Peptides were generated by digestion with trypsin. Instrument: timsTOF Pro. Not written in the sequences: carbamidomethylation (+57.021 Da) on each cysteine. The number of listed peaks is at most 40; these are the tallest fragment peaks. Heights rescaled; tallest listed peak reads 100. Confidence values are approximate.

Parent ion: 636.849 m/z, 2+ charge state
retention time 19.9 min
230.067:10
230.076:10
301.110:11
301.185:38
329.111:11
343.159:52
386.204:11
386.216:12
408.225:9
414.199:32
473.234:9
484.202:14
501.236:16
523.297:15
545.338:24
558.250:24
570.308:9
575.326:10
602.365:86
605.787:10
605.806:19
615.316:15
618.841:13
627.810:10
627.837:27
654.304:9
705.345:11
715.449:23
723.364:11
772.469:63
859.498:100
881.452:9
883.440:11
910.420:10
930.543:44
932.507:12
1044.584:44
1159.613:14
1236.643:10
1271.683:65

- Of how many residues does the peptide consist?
  12 residues.

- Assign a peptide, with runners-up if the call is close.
  IDNASGIGWLVK (confidence 0.99)

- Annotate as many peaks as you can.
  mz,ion
859.498,y8
602.365,y5
772.469,y7
343.159,b3
1044.584,y10
930.543,y9
414.199,b4
627.837,precursor-H2O^2
545.338,y4
558.250,b6
715.449,y6
501.236,b5
1159.613,y11
484.202,b5-NH3
386.204,a4
230.076,int DN
654.304,b7-NH3
473.234,a5

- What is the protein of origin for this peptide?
  Rab guanine nucleotide exchange factor SEC2 (SEC2, P17065), residues 263 to 274.

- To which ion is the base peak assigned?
  The peak at m/z 859.498 is y8: the last 8 residues (SGIGWLVK), charge 1+.

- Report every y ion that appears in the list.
  y4, y5, y6, y7, y8, y9, y10 and y11.

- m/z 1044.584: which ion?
  m/z 1044.584 is y10: the last 10 residues (NASGIGWLVK), charge 1+.